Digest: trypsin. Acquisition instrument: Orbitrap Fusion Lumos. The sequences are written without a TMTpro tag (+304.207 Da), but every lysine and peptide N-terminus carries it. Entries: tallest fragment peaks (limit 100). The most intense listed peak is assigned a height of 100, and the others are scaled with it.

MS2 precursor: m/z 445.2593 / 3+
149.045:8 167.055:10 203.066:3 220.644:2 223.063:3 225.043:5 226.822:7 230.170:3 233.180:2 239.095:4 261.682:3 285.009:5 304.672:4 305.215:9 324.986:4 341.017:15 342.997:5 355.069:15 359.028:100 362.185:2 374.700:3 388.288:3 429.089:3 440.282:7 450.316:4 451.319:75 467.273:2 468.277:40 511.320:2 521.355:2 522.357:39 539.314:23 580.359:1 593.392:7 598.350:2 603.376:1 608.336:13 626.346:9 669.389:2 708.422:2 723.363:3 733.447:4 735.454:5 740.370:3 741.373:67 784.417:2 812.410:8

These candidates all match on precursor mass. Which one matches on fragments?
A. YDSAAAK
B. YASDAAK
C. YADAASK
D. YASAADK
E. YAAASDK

Option B. Matched b and y ions stand at 7 for A, 10 for B, 3 for C, 5 for D and 3 for E.

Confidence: 99%
Peak assignments: 203.066 internal SD, 261.682 y2++, 305.215 whole tag, 440.282 a1+, 451.319 y1+, 468.277 b1+, 511.320 a2+, 522.357 y2+, 539.314 b2+, 593.392 y3+, 598.350 a3+, 608.336 b3-H2O+, 626.346 b3+, 708.422 y4+, 723.363 b4-H2O+, 741.373 b4+, 784.417 a5+, 812.410 b5+